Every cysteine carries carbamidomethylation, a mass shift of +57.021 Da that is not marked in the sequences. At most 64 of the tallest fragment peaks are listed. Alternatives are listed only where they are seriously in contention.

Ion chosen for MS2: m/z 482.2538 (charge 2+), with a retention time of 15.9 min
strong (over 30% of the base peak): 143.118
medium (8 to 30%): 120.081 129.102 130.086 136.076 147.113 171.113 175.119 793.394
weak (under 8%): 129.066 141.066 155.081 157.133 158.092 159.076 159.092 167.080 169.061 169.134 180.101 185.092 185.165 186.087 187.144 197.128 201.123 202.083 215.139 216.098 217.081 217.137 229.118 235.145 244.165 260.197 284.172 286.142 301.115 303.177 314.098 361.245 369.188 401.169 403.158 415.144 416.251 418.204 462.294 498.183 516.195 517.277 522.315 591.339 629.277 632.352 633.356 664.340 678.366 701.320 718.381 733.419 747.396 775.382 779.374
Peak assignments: 147.113 [y1], 260.197 [y2], 361.245 [y3], 462.294 [y4], 591.339 [y5], 678.366 [y6], 793.394 [y7], 171.113 [b2], 286.142 [b3], 129.102 [y1-H2O], 130.086 [y1-NH3], 775.382 [y7-H2O], 143.118 [a2], 187.144 [int. TI-CO], 197.128 [int. TI-H2O], 201.123 [int. ID-CO], 215.139 [int. TI], 217.081 [int. SE], 229.118 [int. ID]
Interpretation: GIDSETTIK
Probability correct: 0.99
Modifications: none; Elemental formula: C40H70N10O17; Bond coverage: 7 of 8; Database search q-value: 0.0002; Measured neutral mass: 962.493 Da; Order taken from the database: G1-I2

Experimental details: Protease for the digest: trypsin. MS2 spectra: HCD, acquired on Q Exactive HF.